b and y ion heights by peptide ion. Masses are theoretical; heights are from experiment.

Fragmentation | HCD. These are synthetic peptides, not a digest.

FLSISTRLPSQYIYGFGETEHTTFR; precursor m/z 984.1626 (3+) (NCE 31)
1506.832 [28] = b13
1444.649 [79] = y12
1393.747 [40] = b12
1345.664 [42] = y23^2
1281.586 [100] = y11
1245.606 [33] = y21^2
1230.684 [35] = b11
1224.564 [31] = y10
1077.496 [79] = y9
1020.474 [20] = y8
918.541 [25] = b8
891.432 [41] = y7
790.384 [21] = y6
722.828 [48] = y12^2
697.377 [39] = b12^2
661.342 [24] = y5
641.297 [24] = y11^2
615.846 [17] = b11^2
612.786 [20] = y10^2
539.252 [21] = y9^2
524.283 [25] = y4
348.192 [19] = b3
322.187 [8] = y2
261.160 [48] = b2
175.119 [18] = y1

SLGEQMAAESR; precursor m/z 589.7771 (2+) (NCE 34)
978.431 [100] = y9
921.409 [13] = y8
792.367 [48] = y7
664.308 [60] = y6
533.268 [57] = y5
515.246 [3] = b5
462.231 [25] = y4
391.194 [13] = y3
387.187 [7] = b4
262.151 [33] = y2
258.145 [20] = b3
201.123 [38] = b2
175.119 [16] = y1

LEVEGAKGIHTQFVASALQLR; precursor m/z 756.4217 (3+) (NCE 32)
1540.859 [4] = y14
1483.838 [2] = y13
1370.754 [12] = y12
1233.695 [20] = y11
1135.611 [3] = b11
1132.647 [20] = y10
1077.587 [7] = y20^2
1034.563 [8] = b10
1013.066 [27] = y19^2
1004.589 [50] = y9
963.531 [28] = y18^2
926.502 [1] = b18^2
899.010 [36] = y17^2
897.504 [5] = b9
870.499 [8] = y16^2
857.520 [47] = y8
834.981 [13] = y15^2
790.925 [2] = b15^2
784.420 [5] = b8
770.933 [8] = y14^2
758.452 [74] = y7
755.407 [5] = b14^2
742.423 [2] = y13^2
705.872 [13] = b13^2
687.415 [35] = y6
685.881 [8] = y12^2
632.338 [18] = b12^2
600.383 [11] = y5
599.304 [2] = b6
568.309 [12] = b11^2
529.346 [7] = y4
517.785 [8] = b10^2
471.245 [6] = b4
416.262 [6] = y3
342.202 [16] = b3
288.203 [3] = y2
243.134 [100] = b2
175.119 [13] = y1

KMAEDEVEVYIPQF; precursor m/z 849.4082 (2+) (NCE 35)
1307.619 [5] = b11
1194.535 [11] = b10
1031.471 [16] = b9
932.403 [15] = b8
803.360 [9] = b7
704.292 [6] = b6
575.249 [5] = b5
516.239 [1] = b9^2
504.282 [3] = y4
466.705 [1] = b8^2
460.222 [2] = b4
391.198 [100] = y3
331.180 [2] = b3
294.145 [17] = y2
260.143 [1] = b2
166.086 [4] = y1

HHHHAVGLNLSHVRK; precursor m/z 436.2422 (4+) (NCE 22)
665.889 [9] = y12^2
626.373 [19] = y5
597.359 [61] = y11^2
561.841 [92] = y10^2
558.794 [35] = b10^2
539.341 [23] = y4
535.634 [72] = y14^3
512.307 [49] = y9^2
502.252 [73] = b9^2
489.948 [43] = y13^3
447.562 [7] = b12^3
444.262 [100] = y12^3
412.184 [38] = b3
402.282 [18] = y3
360.178 [19] = b6^2
313.690 [7] = y5^2
310.644 [64] = b5^2
275.125 [80] = b2
270.174 [17] = y4^2
147.113 [6] = y1

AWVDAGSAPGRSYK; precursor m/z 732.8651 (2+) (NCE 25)
1318.617 [12] = b13
1207.607 [39] = y12
1108.538 [71] = y11
993.511 [46] = y10
922.474 [78] = y9
865.453 [26] = y8
778.421 [33] = y7
758.347 [20] = b8
707.383 [85] = y6
697.347 [15] = y13^2
687.310 [4] = b7
604.307 [80] = y12^2
600.278 [7] = b6
554.773 [25] = y11^2
543.256 [17] = b5
497.259 [30] = y10^2
472.219 [25] = b4
397.208 [4] = y3
357.192 [18] = b3
258.124 [100] = b2
147.113 [11] = y1

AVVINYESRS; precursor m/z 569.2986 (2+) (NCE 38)
1066.553 [1] = y9
967.484 [29] = y8
868.416 [48] = y7
755.332 [67] = y6
660.372 [1] = b6
641.289 [22] = y5
478.226 [14] = y4
434.712 [1] = y7^2
383.265 [1] = b4
378.170 [1] = y6^2
349.183 [35] = y3
321.148 [1] = y5^2
270.181 [40] = b3
262.151 [7] = y2
171.113 [100] = b2
106.050 [1] = y1